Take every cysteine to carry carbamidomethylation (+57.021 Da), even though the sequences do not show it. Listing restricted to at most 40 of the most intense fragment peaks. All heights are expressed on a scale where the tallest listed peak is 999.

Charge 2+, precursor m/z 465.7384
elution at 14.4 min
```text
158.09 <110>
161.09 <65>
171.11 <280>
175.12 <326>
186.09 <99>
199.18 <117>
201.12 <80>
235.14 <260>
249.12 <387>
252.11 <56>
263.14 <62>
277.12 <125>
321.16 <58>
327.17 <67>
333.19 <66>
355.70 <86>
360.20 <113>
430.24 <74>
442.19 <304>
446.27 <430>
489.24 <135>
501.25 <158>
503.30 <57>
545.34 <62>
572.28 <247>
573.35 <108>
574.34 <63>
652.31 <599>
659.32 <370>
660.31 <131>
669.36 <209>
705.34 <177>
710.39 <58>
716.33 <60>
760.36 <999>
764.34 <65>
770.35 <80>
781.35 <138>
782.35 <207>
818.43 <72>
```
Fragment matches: 175.12 [y1], 501.25 [y3], 572.28 [y4], 659.32 [y5], 760.36 [y6], 171.11 [b2], 158.09 [y1-NH3], 321.16 [y2-NH3]
Rank 1: AVTSAYYR (firm, 99%)
Chemical formula: C42H63N11O13 | Calculated mass: 929.4607 Da | Matched intensity: 36% | Measured neutral mass: 929.462 Da | Order not shown by the fragments: A1-V2
Likely also present: FEYENAR, 2+, precursor 464.71. Ions: 277.12 [b2], 360.20 [y3], 489.24 [y4], 652.31 [y5], 781.35 [y6]

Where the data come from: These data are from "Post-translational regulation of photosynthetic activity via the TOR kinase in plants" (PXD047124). Organism: Nicotiana benthamiana. Recorded for this sample: material: leaf; treatment: biotin labelling; time: 2 h; extract: streptavidin enrichment of biotinylated proteins. The digesting enzyme was trypsin. The peptide ions were fragmented by HCD; the mass spectrometer was Q Exactive.